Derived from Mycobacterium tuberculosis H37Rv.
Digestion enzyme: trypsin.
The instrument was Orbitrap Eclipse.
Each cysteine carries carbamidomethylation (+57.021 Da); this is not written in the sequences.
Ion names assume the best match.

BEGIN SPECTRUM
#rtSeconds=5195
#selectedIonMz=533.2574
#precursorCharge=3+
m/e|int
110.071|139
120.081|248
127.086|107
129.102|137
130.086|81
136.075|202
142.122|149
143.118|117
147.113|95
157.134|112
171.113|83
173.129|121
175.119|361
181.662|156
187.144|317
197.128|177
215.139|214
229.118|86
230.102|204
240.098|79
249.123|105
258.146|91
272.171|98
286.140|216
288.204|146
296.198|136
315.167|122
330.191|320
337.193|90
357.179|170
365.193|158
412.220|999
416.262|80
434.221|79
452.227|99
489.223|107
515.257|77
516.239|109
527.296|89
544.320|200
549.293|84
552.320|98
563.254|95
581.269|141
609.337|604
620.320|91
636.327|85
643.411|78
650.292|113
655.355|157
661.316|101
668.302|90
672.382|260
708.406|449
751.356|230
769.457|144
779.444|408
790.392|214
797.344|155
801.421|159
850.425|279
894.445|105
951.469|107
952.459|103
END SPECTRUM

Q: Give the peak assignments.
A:
175.119: y1
672.382: y5
544.320: y4
801.421: y6
365.193: b4
655.355: y5-NH3
797.344: b8
288.204: y2
581.269: b6
110.071: imm. H
650.292: b7-H2O
452.227: b5
563.254: b6-H2O
258.146: internal GIS
668.302: b7
527.296: y4-NH3
416.262: y3
434.221: b5-H2O

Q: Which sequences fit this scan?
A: HGGISESEEQQQLR
Match confidence: near certain
Not ruled out: nothing close
Further peaks fit a co-eluting peptide: LTVMAHPPAAG [z=2] - b2 215.139, y4 315.167, y5 412.220, y7 620.320, y8 751.356, y9 850.425, y10 951.469